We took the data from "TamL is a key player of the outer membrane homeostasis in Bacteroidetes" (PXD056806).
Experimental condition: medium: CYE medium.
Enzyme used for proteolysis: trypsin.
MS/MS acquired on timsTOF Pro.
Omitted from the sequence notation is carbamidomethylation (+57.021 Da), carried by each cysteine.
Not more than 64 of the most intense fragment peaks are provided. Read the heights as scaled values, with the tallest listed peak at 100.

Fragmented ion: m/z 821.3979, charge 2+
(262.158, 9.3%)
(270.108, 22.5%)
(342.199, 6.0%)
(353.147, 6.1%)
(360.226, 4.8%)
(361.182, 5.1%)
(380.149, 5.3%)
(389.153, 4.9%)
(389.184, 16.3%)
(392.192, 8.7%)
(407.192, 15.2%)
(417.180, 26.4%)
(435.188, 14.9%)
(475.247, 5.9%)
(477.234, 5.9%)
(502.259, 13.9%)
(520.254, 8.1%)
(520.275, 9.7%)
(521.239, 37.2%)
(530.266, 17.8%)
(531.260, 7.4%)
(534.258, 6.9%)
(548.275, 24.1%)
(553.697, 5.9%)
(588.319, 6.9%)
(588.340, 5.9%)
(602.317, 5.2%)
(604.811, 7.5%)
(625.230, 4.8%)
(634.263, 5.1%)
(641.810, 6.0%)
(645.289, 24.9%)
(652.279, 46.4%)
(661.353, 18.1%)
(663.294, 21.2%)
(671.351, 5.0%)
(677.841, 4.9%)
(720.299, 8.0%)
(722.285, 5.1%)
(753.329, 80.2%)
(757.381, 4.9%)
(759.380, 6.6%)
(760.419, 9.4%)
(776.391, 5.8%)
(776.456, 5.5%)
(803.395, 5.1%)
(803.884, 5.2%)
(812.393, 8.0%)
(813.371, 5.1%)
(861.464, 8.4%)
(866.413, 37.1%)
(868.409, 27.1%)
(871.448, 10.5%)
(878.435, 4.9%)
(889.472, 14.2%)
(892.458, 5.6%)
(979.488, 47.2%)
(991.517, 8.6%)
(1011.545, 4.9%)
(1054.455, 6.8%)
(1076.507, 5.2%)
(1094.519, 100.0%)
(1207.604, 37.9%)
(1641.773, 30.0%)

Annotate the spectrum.
mz,ion
392.192,y3
521.239,y4
652.279,y5
753.329,y6
866.413,y7
979.488,y8
1094.519,y9
1207.604,y10
677.841,y11^2
435.188,b4
548.275,b5
663.294,b6
776.391,b7
889.472,b8
634.263,y5-H2O
1076.507,y9-H2O
270.108,b3-H2O
417.180,b4-H2O
530.266,b5-H2O
645.289,b6-H2O
871.448,b8-H2O
407.192,a4
520.275,a5
812.393,p-H2O^2

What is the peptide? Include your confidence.
ESAFIDLLTMEMNK, 99%